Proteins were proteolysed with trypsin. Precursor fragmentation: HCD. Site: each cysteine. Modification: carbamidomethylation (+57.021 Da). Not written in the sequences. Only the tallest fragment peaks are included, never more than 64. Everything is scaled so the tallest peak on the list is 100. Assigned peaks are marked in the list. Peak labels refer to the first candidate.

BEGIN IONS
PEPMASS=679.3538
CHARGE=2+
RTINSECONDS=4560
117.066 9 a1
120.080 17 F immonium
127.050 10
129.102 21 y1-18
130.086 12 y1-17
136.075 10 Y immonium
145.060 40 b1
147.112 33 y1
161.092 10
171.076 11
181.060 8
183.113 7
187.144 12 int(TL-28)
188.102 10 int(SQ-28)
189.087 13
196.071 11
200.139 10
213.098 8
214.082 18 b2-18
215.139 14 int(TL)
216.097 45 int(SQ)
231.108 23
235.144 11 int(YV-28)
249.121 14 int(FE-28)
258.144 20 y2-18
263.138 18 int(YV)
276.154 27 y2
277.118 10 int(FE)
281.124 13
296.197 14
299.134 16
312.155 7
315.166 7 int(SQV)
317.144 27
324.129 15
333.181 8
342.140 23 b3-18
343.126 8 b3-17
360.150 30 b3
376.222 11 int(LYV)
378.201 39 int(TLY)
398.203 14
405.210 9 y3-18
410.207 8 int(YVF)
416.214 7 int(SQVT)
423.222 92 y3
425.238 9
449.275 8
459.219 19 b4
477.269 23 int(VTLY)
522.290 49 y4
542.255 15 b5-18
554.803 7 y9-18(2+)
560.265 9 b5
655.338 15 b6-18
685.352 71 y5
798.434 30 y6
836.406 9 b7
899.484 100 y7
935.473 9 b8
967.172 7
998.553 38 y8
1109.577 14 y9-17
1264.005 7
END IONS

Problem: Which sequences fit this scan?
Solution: (+43.01)-TSQVTLYVFEK (confidence 99%)

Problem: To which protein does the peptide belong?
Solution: Myelin protein P0 (MPZ, P25189), residues 139 to 149.

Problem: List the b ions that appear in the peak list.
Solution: b1, b3, b4, b5, b7 and b8.

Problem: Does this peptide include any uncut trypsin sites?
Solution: Missed sites: 0.

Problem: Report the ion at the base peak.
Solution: At m/z 899.484 the ion is y7, which denotes the last 7 residues (TLYVFEK), charge 1+.